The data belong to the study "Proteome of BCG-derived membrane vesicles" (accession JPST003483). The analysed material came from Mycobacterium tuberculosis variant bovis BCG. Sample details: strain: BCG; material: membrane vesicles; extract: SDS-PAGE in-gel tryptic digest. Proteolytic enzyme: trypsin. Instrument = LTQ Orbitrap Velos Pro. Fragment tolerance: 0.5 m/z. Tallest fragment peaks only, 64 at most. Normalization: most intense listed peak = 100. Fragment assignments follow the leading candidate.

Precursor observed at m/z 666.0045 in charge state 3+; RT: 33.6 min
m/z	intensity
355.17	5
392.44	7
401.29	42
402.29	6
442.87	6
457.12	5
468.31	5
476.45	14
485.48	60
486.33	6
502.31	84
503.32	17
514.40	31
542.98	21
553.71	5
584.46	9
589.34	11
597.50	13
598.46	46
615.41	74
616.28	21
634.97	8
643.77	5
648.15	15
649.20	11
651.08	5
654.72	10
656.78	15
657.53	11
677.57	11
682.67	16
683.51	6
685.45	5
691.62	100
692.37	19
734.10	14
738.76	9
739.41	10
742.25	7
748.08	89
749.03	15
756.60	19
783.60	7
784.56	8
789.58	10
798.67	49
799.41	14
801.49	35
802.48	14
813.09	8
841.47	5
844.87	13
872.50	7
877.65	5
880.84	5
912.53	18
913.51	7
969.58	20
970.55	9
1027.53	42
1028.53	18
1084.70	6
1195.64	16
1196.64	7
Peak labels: [(401.29, "y3"), (402.29, "y3 iso1"), (485.48, "y8(2+)"), (502.31, "y4"), (503.32, "y4 iso1"), (514.40, "b10(2+)"), (542.98, "y9(2+)"), (589.34, "b12-H2O(2+)"), (598.46, "b12(2+)"), (615.41, "y5"), (616.28, "y5 iso1"), (656.78, "y12(2+)"), (685.45, "b6"), (691.62, "b13(2+)"), (748.08, "b14(2+)"), (789.58, "b15-H2O(2+)"), (798.67, "b15(2+)"), (799.41, "b8"), (801.49, "y6"), (802.48, "y6 iso1"), (872.50, "y7"), (912.53, "b9"), (913.51, "b9 iso1"), (969.58, "y8"), (970.55, "y8 iso1"), (1027.53, "b10"), (1028.53, "b10 iso1"), (1084.70, "y9"), (1195.64, "b12"), (1196.64, "b12 iso1")]
Best hit: ADNRLDGGIDPAWLTPER
Probability correct: 99%
Mods: none
Theoretical neutral mass: 1994.9810 Da
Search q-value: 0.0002
Precursor neutral mass: 1994.992 Da